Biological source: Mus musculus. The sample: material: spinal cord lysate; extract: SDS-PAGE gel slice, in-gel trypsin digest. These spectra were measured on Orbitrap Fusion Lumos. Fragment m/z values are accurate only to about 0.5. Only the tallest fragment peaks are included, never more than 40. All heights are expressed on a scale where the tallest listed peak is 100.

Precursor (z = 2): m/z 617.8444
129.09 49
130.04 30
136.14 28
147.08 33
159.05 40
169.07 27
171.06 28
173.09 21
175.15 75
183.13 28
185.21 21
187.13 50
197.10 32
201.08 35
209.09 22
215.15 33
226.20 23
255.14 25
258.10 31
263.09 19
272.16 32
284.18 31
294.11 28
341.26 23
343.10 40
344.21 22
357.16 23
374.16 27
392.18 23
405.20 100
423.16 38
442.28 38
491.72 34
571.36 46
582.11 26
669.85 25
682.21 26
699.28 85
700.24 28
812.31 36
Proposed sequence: (-nh3)-QPLTIQEVAPR (confidence 0.99)
Molecular formula: C55H91N15O17
Mass error: +2.0 ppm
Intensity explained: 45%
Backbone bonds with an ion: 8 of 10
Protein: Quinone oxidoreductase-like protein 2 (Cryzl2, Q3UNZ8)
Location: 37-47
Residues whose order the peaks leave open: Q1-P2, L3-T4
Labelled peaks:
y(1) 175.15
b(2) 209.09
y(2)-NH3 255.14
y(2) 272.16
a(3) 294.11
y(6)-H2O 2+ 341.26
y(3) 343.10
b(4)-H2O 405.20
b(4) 423.16
y(4) 442.28
y(5) 571.36
y(6) 699.28
y(6) isotope 700.24
y(7) 812.31